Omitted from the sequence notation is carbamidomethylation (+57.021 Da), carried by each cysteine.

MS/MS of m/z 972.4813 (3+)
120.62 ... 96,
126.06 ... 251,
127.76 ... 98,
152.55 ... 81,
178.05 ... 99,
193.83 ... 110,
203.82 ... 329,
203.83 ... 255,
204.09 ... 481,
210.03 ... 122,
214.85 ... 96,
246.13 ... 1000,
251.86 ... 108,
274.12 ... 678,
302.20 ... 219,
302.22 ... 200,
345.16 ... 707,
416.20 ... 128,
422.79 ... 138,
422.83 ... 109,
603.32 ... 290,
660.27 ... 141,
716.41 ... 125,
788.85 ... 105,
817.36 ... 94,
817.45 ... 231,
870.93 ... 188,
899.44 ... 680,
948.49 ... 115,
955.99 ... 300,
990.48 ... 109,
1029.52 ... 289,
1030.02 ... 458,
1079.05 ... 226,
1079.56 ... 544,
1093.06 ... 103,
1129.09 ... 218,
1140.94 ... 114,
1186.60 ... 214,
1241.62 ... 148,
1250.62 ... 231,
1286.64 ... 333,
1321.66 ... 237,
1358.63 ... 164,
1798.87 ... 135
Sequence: CLAAEDVVFIGPDTHAIQAMGDKIESK
P(correct): 90%
Monoisotopic mass: 2914.4205 Da | Precursor error: +0.5 ppm | Explained intensity: 54% | Protein match: Propionyl-CoA carboxylase alpha chain, mitochondrial (PCCA, P05165) | Location: 155-181 | Species: Homo sapiens | Residues the ladder does not order: C1-L2, E5-D6, P12-K27
Ions assigned:
120.62 ... 96 unassigned,
126.06 ... 251 unassigned,
127.76 ... 98 unassigned,
152.55 ... 81 unassigned,
178.05 ... 99 unassigned,
193.83 ... 110 unassigned,
203.82 ... 329 unassigned,
203.83 ... 255 unassigned,
204.09 ... 481 unassigned,
210.03 ... 122 unassigned,
214.85 ... 96 unassigned,
246.13 ... 1000 a2,
251.86 ... 108 unassigned,
274.12 ... 678 b2,
302.20 ... 219 unassigned,
302.22 ... 200 unassigned,
345.16 ... 707 b3,
416.20 ... 128 b4,
422.79 ... 138 unassigned,
422.83 ... 109 unassigned,
603.32 ... 290 unassigned,
660.27 ... 141 b6,
716.41 ... 125 unassigned,
788.85 ... 105 unassigned,
817.36 ... 94 unassigned,
817.45 ... 231 unassigned,
870.93 ... 188 y16²⁺,
899.44 ... 680 y17²⁺,
948.49 ... 115 unassigned,
955.99 ... 300 y18²⁺,
990.48 ... 109 unassigned,
1029.52 ... 289 y19²⁺,
1030.02 ... 458 y19²⁺+i,
1079.05 ... 226 y20²⁺,
1079.56 ... 544 y20²⁺+i,
1093.06 ... 103 unassigned,
1129.09 ... 218 unassigned,
1140.94 ... 114 unassigned,
1186.60 ... 214 unassigned,
1241.62 ... 148 y23-H2O²⁺,
1250.62 ... 231 y23²⁺,
1286.64 ... 333 unassigned,
1321.66 ... 237 y25²⁺,
1358.63 ... 164 unassigned,
1798.87 ... 135 unassigned

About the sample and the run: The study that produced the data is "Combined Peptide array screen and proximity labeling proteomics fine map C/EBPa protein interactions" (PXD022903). Sample: Homo sapiens. Sample conditions: strain: NB4; material: cells; extract: neutravidin pulldown of biotinylated proteins; method: BioID, label-free DDA, Q Exactive HF-X. The digestion used trypsin. Peptides were fragmented with HCD.